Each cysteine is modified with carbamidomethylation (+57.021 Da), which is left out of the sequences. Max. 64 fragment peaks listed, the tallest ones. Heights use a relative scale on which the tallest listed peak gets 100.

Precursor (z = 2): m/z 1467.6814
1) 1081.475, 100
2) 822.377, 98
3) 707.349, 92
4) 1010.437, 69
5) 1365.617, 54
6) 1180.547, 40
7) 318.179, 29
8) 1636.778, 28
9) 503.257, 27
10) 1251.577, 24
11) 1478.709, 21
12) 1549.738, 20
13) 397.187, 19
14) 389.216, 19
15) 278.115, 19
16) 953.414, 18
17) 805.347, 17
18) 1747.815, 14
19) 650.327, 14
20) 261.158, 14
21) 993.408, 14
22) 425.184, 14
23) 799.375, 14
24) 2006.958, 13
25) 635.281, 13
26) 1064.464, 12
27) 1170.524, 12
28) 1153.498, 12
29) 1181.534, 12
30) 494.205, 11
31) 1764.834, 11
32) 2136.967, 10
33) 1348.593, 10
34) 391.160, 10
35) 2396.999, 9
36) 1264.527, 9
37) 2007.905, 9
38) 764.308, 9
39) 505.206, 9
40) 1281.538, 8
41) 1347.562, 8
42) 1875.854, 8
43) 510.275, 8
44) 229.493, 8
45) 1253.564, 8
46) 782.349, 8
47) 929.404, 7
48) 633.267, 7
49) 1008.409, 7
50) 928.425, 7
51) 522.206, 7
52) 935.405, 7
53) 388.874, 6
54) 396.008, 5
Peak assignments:
y2	261.158
y3	318.179
y4	389.216
y5	503.257
y6	650.327
y7	707.349
y8	822.377
y9	953.414
y10	1010.437
y11	1081.475
y12	1180.547
y13	1251.577
y14	1365.617
y15	1478.709
y16	1549.738
y17	1636.778
y18	1764.834
y20	2006.958
b3	278.115
b4	425.184
b7	799.375
b8	928.425
b10	1170.524
y8-NH3	805.347
y10-NH3	993.408
y11-NH3	1064.464
y14-NH3	1348.593
y18-NH3	1747.815
y19-NH3	1875.854
b6-NH3	635.281
b7-NH3	782.349
b10-NH3	1153.498
b11-NH3	1281.538
a4	397.187
internal NFE	391.160
internal NFEN	505.206
Peptide matches:
- GYGFINFENQQSAINAVAGMN[+0.9840]GFNAGNK, probability 99%
Monoisotopic mass: 2933.3403 Da | Backbone bonds with an ion: 21 of 27 | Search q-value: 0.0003 | Measured neutral mass: 2933.348 Da

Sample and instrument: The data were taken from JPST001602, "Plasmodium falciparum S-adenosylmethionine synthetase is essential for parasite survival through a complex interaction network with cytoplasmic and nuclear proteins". Sample details: organism: Plasmodium falciparum; strain: NF54; extract: streptavidin pull-down of biotinylated proteins; method: nanoLC-MS/MS Orbitrap Exploris 480 DDA positive mode. enzyme=trypsin. Ion dissociation was performed by HCD.